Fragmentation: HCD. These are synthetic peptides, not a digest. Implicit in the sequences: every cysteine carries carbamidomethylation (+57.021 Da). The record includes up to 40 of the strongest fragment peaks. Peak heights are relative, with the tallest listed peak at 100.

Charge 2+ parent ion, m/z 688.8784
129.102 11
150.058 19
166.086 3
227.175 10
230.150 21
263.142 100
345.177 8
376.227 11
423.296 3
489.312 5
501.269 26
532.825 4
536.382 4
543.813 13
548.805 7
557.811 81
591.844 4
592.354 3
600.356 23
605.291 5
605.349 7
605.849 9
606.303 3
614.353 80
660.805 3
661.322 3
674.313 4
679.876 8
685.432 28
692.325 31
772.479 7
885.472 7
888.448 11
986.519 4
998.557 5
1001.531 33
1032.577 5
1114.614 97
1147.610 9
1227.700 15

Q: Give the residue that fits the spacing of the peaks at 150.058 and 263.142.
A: Subtraction gives 113.084, which matches the residue mass of leucine or isoleucine (L/I) (113.084).

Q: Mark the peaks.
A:
150.06	y1
263.14	y2
376.23	y3
489.31	y4
685.43	y6
1032.58	y9
1147.61	y10
230.15	b2
345.18	b3
605.29	b5
692.33	b6
888.45	b8
1001.53	b9
501.27	b9²⁺
1114.61	b10
557.81	b10²⁺
1227.70	b11
614.35	b11²⁺
674.31	b6-H2O
548.81	b10-H2O²⁺
605.35	b11-H2O²⁺
679.88	precursor-H2O²⁺
227.18	int. LI
423.30	int. PVLI
536.38	int. PVLIL
605.85	b11-H2O²⁺ isotope

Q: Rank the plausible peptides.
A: TKDPYSPVLILM
Match probability: 99%

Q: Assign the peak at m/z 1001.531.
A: The m/z 1001.531 peak is b9, meaning the first 9 residues (TKDPYSPVL), charge 1+.